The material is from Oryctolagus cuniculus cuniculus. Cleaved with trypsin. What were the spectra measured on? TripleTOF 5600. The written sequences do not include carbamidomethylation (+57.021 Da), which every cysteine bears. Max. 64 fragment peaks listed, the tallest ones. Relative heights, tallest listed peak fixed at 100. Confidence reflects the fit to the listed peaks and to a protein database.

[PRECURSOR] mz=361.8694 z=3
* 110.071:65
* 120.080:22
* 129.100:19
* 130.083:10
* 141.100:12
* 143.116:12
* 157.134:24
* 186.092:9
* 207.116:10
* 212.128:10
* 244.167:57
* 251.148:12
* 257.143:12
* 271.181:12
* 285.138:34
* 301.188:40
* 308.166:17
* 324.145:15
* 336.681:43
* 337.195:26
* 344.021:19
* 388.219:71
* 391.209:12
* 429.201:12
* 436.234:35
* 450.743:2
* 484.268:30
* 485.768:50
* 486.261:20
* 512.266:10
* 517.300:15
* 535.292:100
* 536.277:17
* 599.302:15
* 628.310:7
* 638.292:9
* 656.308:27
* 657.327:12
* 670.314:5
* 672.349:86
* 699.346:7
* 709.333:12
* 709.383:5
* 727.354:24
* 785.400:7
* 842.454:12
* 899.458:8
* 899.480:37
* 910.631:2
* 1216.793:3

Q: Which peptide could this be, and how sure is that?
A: LAGGLHFSGPK
Estimated confidence: 99%

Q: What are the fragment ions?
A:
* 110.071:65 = imm(H)
* 120.080:22 = imm(F)
* 129.100:19 = none
* 130.083:10 = none
* 141.100:12 = none
* 143.116:12 = none
* 157.134:24 = a2
* 186.092:9 = none
* 207.116:10 = none
* 212.128:10 = none
* 244.167:57 = y2
* 251.148:12 = none
* 257.143:12 = internal-HF-CO
* 271.181:12 = none
* 285.138:34 = internal-HF
* 301.188:40 = y3
* 308.166:17 = none
* 324.145:15 = none
* 336.681:43 = y6²⁺
* 337.195:26 = none
* 344.021:19 = none
* 388.219:71 = y4
* 391.209:12 = none
* 429.201:12 = none
* 436.234:35 = none
* 450.743:2 = none
* 484.268:30 = none
* 485.768:50 = y10²⁺
* 486.261:20 = none
* 512.266:10 = none
* 517.300:15 = none
* 535.292:100 = y5
* 536.277:17 = none
* 599.302:15 = none
* 628.310:7 = none
* 638.292:9 = none
* 656.308:27 = none
* 657.327:12 = none
* 670.314:5 = none
* 672.349:86 = y6
* 699.346:7 = none
* 709.333:12 = none
* 709.383:5 = none
* 727.354:24 = none
* 785.400:7 = none
* 842.454:12 = y8
* 899.458:8 = none
* 899.480:37 = y9
* 910.631:2 = none
* 1216.793:3 = none

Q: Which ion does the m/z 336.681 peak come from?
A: For m/z 336.681, the assignment is y6²⁺: the last 6 residues (HFSGPK), charge 2+.

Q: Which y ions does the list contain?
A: y2, y3, y4, y5, y6, y8, y9 and y10.